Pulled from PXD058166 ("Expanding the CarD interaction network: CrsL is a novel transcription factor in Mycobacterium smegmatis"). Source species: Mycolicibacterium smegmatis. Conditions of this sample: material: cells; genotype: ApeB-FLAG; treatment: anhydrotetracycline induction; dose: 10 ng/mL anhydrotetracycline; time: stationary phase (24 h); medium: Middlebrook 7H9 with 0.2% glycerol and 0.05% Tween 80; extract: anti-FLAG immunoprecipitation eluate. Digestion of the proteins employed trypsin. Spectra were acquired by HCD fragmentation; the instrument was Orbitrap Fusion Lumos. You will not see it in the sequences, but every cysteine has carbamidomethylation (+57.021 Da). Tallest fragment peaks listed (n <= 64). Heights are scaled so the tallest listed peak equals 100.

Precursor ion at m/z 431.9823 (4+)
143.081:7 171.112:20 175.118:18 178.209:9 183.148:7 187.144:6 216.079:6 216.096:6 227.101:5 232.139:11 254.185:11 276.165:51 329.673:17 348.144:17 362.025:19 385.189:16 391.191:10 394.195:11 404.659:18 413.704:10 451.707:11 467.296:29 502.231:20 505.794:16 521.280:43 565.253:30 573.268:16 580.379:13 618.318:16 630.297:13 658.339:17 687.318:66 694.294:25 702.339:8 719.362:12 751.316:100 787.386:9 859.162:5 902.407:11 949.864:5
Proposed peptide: AGKPILAATDEHGFAAR [very strong]
Modified residues: none | Elemental formula: C76H121N23O23 | Error: -0.3 ppm | Explained intensity: 31% | Bond coverage: 8 of 16 | Observed mass: 1723.900 Da
Explained peaks:
143.081 7 unknown
171.112 20 unknown
175.118 18 y1
178.209 9 unknown
183.148 7 unknown
187.144 6 unknown
216.079 6 unknown
216.096 6 unknown
227.101 5 unknown
232.139 11 unknown
254.185 11 unknown
276.165 51 unknown
329.673 17 y6 2+
348.144 17 unknown
362.025 19 unknown
385.189 16 y7-H2O 2+
391.191 10 unknown
394.195 11 y7 2+
404.659 18 unknown
413.704 10 unknown
451.707 11 y8 2+
467.296 29 b5
502.231 20 y9 2+
505.794 16 unknown
521.280 43 y5
565.253 30 unknown
573.268 16 y11 2+
580.379 13 b6
618.318 16 unknown
630.297 13 unknown
658.339 17 y6
687.318 66 unknown
694.294 25 unknown
702.339 8 unknown
719.362 12 unknown
751.316 100 unknown
787.386 9 y7
859.162 5 unknown
902.407 11 y8
949.864 5 unknown